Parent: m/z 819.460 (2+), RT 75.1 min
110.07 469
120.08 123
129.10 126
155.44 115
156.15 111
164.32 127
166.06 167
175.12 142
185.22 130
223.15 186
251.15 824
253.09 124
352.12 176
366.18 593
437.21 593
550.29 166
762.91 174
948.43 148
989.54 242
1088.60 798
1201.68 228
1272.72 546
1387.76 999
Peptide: LHDAIVEVVTC[Carbamidomethyl]LLR
Match confidence: 0.99
Molecular formula: C72H124N20O21S
Intensity explained: 83%
Backbone bonds with an ion: 7 of 13
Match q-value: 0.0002
Neutral mass: 1636.905 Da
Residues whose order the peaks leave open: E7-L13
Annotation:
110.07 469 imm. H
120.08 123 ?
129.10 126 ?
155.44 115 ?
156.15 111 ?
164.32 127 ?
166.06 167 ?
175.12 142 y1
185.22 130 ?
223.15 186 a2
251.15 824 b2
253.09 124 int HD
352.12 176 ?
366.18 593 b3
437.21 593 b4
550.29 166 b5
762.91 174 y13(2+)
948.43 148 ?
989.54 242 y8
1088.60 798 y9
1201.68 228 y10
1272.72 546 y11
1387.76 999 y12

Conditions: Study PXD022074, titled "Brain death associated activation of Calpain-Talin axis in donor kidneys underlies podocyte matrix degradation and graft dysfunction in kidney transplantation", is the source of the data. Source organism: Homo sapiens. Sample conditions: run type: fraction series; material: kidney cortex biopsy, pooled; fraction: gel slice 09. Peptides were generated by digestion with trypsin. Data acquired on Q Exactive HF.